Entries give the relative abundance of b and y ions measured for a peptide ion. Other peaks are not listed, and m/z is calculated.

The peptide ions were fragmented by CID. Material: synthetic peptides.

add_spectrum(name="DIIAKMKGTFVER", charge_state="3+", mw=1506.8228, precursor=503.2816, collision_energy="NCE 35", msms=[(175.12,5,"y1"),(202.12,3,"y3++"),(229.12,15,"b2"),(271.17,2,"b5++"),(275.65,1,"y4++"),(304.16,3,"y2"),(326.18,1,"y5++"),(336.69,2,"b6++"),(342.20,4,"b3"),(400.74,2,"b7++"),(403.23,7,"y3"),(413.24,7,"b4"),(429.25,5,"b8++"),(479.77,4,"b9++"),(484.26,68,"y8++"),(541.33,2,"b5"),(548.30,15,"y9++"),(550.30,7,"y4"),(553.31,5,"b10++"),(583.82,32,"y10++"),(602.84,3,"b11++"),(640.36,100,"y11++"),(651.35,3,"y5"),(667.36,3,"b12++"),(672.37,2,"b6"),(696.91,2,"y12++"),(708.37,7,"y6"),(800.47,2,"b7"),(836.46,1,"y7"),(857.49,1,"b8"),(958.54,1,"b9"),(967.50,2,"y8"),(1105.61,1,"b10")])

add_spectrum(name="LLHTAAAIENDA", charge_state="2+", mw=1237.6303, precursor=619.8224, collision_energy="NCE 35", msms=[(205.08,3,"y2"),(227.18,1,"b2"),(304.18,1,"b6++"),(319.12,6,"y3"),(364.23,2,"b3"),(396.24,2,"b8++"),(448.17,20,"y4"),(460.76,4,"b9++"),(465.28,1,"b4"),(506.74,1,"y10++"),(517.79,8,"b10++"),(536.32,5,"b5"),(561.25,16,"y5"),(563.28,1,"y11++"),(575.30,100,"b11++"),(607.36,8,"b6"),(632.29,5,"y6"),(678.39,28,"b7"),(703.33,4,"y7"),(774.36,3,"y8"),(791.48,73,"b8"),(875.41,1,"y9"),(920.52,27,"b9"),(1012.47,1,"y10"),(1034.56,7,"b10"),(1125.55,1,"y11"),(1149.59,1,"b11")])

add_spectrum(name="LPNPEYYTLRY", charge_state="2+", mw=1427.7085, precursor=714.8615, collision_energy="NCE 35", msms=[(211.14,3,"b2"),(325.19,9,"b3"),(338.18,7,"y2"),(358.19,1,"y5++"),(422.24,1,"b4"),(439.72,1,"y6++"),(451.27,6,"y3"),(504.25,2,"y7++"),(551.28,4,"b5"),(552.31,45,"y4"),(552.77,45,"y8++"),(609.79,18,"y9++"),(624.32,26,"b10++"),(658.32,68,"y10++"),(714.35,1,"b6"),(877.41,2,"b7"),(878.44,29,"y6"),(978.46,1,"b8"),(1007.48,8,"y7"),(1091.54,1,"b9"),(1104.54,100,"y8"),(1218.58,26,"y9"),(1247.64,1,"b10"),(1315.63,2,"y10")])

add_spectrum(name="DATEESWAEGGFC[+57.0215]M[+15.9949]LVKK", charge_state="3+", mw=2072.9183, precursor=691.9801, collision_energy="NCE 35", msms=[(244.18,19,"y4++"),(275.21,1,"y2"),(288.12,6,"b3"),(317.70,1,"y5++"),(374.28,1,"y3"),(417.16,5,"b4"),(471.25,1,"y7++"),(487.36,1,"y4"),(499.76,2,"y8++"),(528.27,10,"y9++"),(546.20,8,"b5"),(592.79,5,"y10++"),(628.31,21,"y11++"),(633.24,4,"b6"),(634.40,4,"y5"),(721.35,15,"y12++"),(764.87,52,"y13++"),(794.43,1,"y6"),(819.32,1,"b7"),(829.39,77,"y14++"),(890.35,2,"b8"),(893.91,77,"y15++"),(941.49,1,"y7"),(944.43,100,"y16++"),(979.95,1,"y17++"),(998.52,1,"y8"),(1055.54,1,"y9"),(1076.42,1,"b10"),(1133.44,1,"b11"),(1184.58,1,"y10"),(1255.62,1,"y11")])

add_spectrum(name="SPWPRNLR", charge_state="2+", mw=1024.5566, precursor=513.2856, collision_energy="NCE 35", msms=[(175.12,43,"y1"),(185.09,17,"b2"),(279.68,1,"y4++"),(288.20,12,"y2"),(328.20,62,"y5++"),(371.17,42,"b3"),(402.25,19,"y3"),(421.24,100,"y6++"),(426.23,5,"b7++"),(468.22,8,"b4"),(469.77,38,"y7++"),(558.35,3,"y4"),(624.33,7,"b5"),(655.40,72,"y5"),(738.37,17,"b6"),(841.48,10,"y6"),(851.45,81,"b7")])

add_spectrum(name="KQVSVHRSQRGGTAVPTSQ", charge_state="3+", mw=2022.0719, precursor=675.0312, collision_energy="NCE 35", msms=[(222.13,1,"b4++"),(234.11,4,"y2"),(257.16,1,"b2"),(335.16,1,"y3"),(340.20,1,"b6++"),(356.23,1,"b3"),(418.25,1,"b7++"),(432.21,16,"y4"),(443.26,1,"b4"),(461.76,1,"b8++"),(487.26,1,"y10++"),(525.79,1,"b9++"),(531.28,2,"y5"),(542.33,1,"b5"),(551.29,1,"y11++"),(594.80,1,"y12++"),(602.31,1,"y6"),(603.84,1,"b10++"),(632.36,3,"b11++"),(660.87,1,"b12++"),(679.39,1,"b6"),(741.38,1,"y14++"),(746.91,3,"b14++"),(760.38,1,"y8"),(790.92,1,"y15++"),(796.44,100,"b15++"),(817.41,1,"y9"),(834.43,6,"y16++"),(835.49,1,"b7"),(844.97,1,"b16++"),(883.97,16,"y17++"),(895.49,9,"b17++"),(939.01,18,"b18++"),(948.00,34,"y18++"),(973.51,1,"y10"),(1050.58,1,"b9"),(1101.56,1,"y11"),(1188.60,1,"y12"),(1206.68,1,"b10"),(1320.72,1,"b12")])

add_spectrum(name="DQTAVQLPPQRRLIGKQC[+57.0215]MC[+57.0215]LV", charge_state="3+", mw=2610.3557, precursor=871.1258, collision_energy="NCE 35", msms=[(244.09,2,"b2"),(345.14,7,"b3"),(391.20,2,"y3"),(416.18,4,"b4"),(498.23,4,"y8++"),(515.25,7,"b5"),(522.24,2,"y4"),(611.31,4,"y10++"),(643.30,6,"b6"),(682.27,5,"y5"),(689.36,2,"y11++"),(695.88,6,"b12++"),(752.42,7,"b13++"),(756.39,22,"b7"),(767.41,5,"y12++"),(808.97,24,"b14++"),(810.33,12,"y6"),(831.44,7,"y13++"),(837.48,6,"b15++"),(853.44,55,"b8"),(879.97,4,"y14++"),(901.52,24,"b16++"),(928.49,100,"y15++"),(938.43,4,"y7"),(950.49,2,"b9"),(965.55,15,"b17++"),(985.04,43,"y16++"),(995.45,11,"y8"),(1045.57,5,"b18++"),(1049.07,94,"y17++"),(1078.55,11,"b10"),(1098.60,83,"y18++"),(1108.53,7,"y9"),(1111.09,31,"b19++"),(1134.12,59,"y19++"),(1184.64,79,"y20++"),(1191.10,4,"b20++"),(1221.62,2,"y10"),(1234.65,25,"b11"),(1247.65,3,"b21++"),(1248.67,2,"y21++"),(1377.72,1,"y11"),(1390.76,1,"b12"),(1503.84,1,"b13"),(1533.82,1,"y12"),(1661.88,1,"y13"),(1673.94,1,"b15")])